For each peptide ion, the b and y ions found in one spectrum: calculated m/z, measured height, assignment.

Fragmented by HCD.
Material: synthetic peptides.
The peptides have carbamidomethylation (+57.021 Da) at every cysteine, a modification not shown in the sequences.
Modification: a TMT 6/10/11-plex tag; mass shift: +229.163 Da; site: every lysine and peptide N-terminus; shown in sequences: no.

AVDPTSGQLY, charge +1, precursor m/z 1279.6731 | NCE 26
> 301.2073	40 (b1+)
> 400.2757	100 (b2+)
> 515.3027	1000 (b3+)
> 612.3555	20 (b4+)
> 713.4031	90 (b5+)
> 765.3777	180 (y7+)
> 800.4351	100 (b6+)
> 857.4566	80 (b7+)
> 880.4047	40 (y8+)
> 979.4731	20 (y9+)
> 985.5152	310 (b8+)
> 1098.5992	430 (b9+)

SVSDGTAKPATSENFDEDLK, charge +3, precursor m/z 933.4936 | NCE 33
> 317.2022	200 (b1+)
> 376.2757	370 (y1+)
> 416.2707	160 (b2+)
> 489.3598	790 (y2+)
> 503.3027	100 (b3+)
> 602.8505	1000 (b8++)
> 604.3867	90 (y3+)
> 618.3297	890 (b4+)
> 686.8954	370 (b10++)
> 733.4293	290 (y4+)
> 737.4193	130 (b11++)
> 776.3987	90 (b6+)
> 780.9353	120 (b12++)
> 845.4566	140 (b13++)
> 847.4359	170 (b7+)
> 848.4563	190 (y5+)
> 902.4781	140 (b14++)
> 976.5225	160 (y13++)
> 1012.0410	110 (y14++)
> 1033.5258	260 (b16++)
> 1091.0756	380 (y16++)
> 1109.5676	90 (y7+)
> 1155.5605	450 (b18++)
> 1204.6937	230 (b8+)
> 1594.7798	270 (y12+)

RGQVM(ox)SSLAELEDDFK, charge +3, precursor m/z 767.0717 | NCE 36
> 222.1500	30 (b2++)
> 286.1793	60 (b3++)
> 335.7135	40 (b4++)
> 376.2757	960 (y1+)
> 386.2713	60 (b1+)
> 409.2312	100 (b5++)
> 452.7473	60 (b6++)
> 496.2632	460 (b7++)
> 523.3442	1000 (y2+)
> 552.8053	310 (b8++)
> 571.3514	50 (b3+)
> 588.3239	400 (b9++)
> 638.3711	510 (y3+)
> 652.8452	670 (b10++)
> 670.4198	90 (b4+)
> 709.3871	120 (b11++)
> 753.3980	620 (y4+)
> 773.9084	70 (b12++)
> 882.4406	550 (y5+)
> 888.9354	60 (b14++)
> 991.5192	40 (b7+)
> 995.5247	290 (y6+)
> 1124.5673	120 (y7+)
> 1195.6044	130 (y8+)

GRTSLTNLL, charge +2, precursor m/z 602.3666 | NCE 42
> 132.1019	90 (y1+)
> 245.1860	120 (y2+)
> 287.1917	30 (b1+)
> 316.1899	120 (b4++)
> 372.7319	60 (b5++)
> 423.2558	210 (b6++)
> 443.2928	40 (b2+)
> 480.2772	1000 (b7++)
> 536.8193	130 (b8++)
> 631.3725	40 (b4+)
> 744.4565	120 (b5+)
> 761.4404	10 (y7+)
> 845.5042	80 (b6+)
> 917.5414	40 (y8+)
> 959.5472	290 (b7+)

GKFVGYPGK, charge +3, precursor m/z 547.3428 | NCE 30
> 265.6786	270 (y3++)
> 287.1917	20 (b1+)
> 322.7284	40 (b2++)
> 347.2103	30 (y4++)
> 376.2757	200 (y1+)
> 396.2626	180 (b3++)
> 433.2972	150 (y2+)
> 445.7968	460 (b4++)
> 474.3076	400 (b5++)
> 530.3500	980 (y3+)
> 555.8392	1000 (b6++)
> 604.3656	20 (b7++)
> 632.8763	40 (b8++)
> 693.4133	100 (y4+)
> 750.4348	310 (y5+)
> 849.5032	80 (y6+)
> 947.6078	80 (b5+)
> 996.5716	30 (y7+)
> 1110.6711	140 (b6+)

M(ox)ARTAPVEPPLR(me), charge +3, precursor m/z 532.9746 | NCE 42
> 189.1346	770 (y1+)
> 248.6657	60 (y4++)
> 302.2187	20 (y2+)
> 302.6756	30 (b3++)
> 353.1994	10 (b4++)
> 377.2056	30 (b1+)
> 388.7180	60 (b5++)
> 399.2714	120 (y3+)
> 411.2476	70 (y7++)
> 437.2443	20 (b6++)
> 486.7785	60 (b7++)
> 496.3242	1000 (y4+)
> 551.2999	150 (b8++)
> 575.3406	40 (y10++)
> 599.8262	30 (b9++)
> 610.8591	320 (y11++)
> 625.3668	580 (y5+)
> 724.4352	110 (y6+)
> 821.4880	180 (y7+)
> 892.5251	70 (y8+)
> 993.5728	50 (y9+)

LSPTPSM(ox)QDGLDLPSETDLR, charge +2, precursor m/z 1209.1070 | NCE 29
> 175.1190	91 (y1+)
> 288.2030	818 (y2+)
> 343.2543	364 (b1+)
> 430.2863	455 (b2+)
> 504.2776	91 (y4+)
> 628.3867	318 (b4+)
> 812.4716	45 (b6+)
> 817.4050	364 (y7+)
> 895.4173	45 (y16++)
> 930.4891	1000 (y8+)
> 994.4675	45 (y18++)
> 1037.9835	45 (y19++)
> 1045.5160	91 (y9+)
> 1202.5924	273 (b9+)
> 1215.6216	636 (y11+)
> 1330.6486	45 (y12+)
> 1487.7250	318 (b12+)
> 1600.8090	91 (b13+)
> 1789.8273	91 (y16+)
> 1987.9277	91 (y18+)

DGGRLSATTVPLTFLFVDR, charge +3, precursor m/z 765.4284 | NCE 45
> 175.1190	1000 (y1+)
> 290.1459	90 (y2+)
> 308.1742	130 (b4++)
> 345.1971	180 (b1+)
> 364.7163	20 (b5++)
> 389.2143	70 (y3+)
> 402.2186	40 (b2+)
> 408.2323	110 (b6++)
> 443.7508	40 (b7++)
> 494.2747	110 (b8++)
> 536.2827	220 (y4+)
> 544.7985	320 (b9++)
> 594.3327	430 (b10++)
> 615.3412	60 (b4+)
> 642.8591	120 (b11++)
> 649.3668	130 (y5+)
> 699.4011	170 (b12++)
> 728.4252	60 (b5+)
> 749.9250	90 (b13++)
> 796.4352	150 (y6+)
> 815.4573	130 (b6+)
> 823.4592	20 (b14++)
> 897.4828	260 (y7+)
> 953.5354	30 (b16++)
> 975.5440	40 (y18++)
> 987.5421	50 (b8+)
> 1010.5670	140 (y8+)
> 1060.5831	140 (b18++)
> 1088.5897	100 (b9+)
> 1107.6198	440 (y9+)
> 1187.6582	110 (b10+)
> 1206.6881	50 (y10+)
> 1307.7358	30 (y11+)
> 1408.7834	30 (y12+)
> 1479.8206	20 (y13+)
> 1498.8427	10 (b13+)
> 1566.8527	20 (y14+)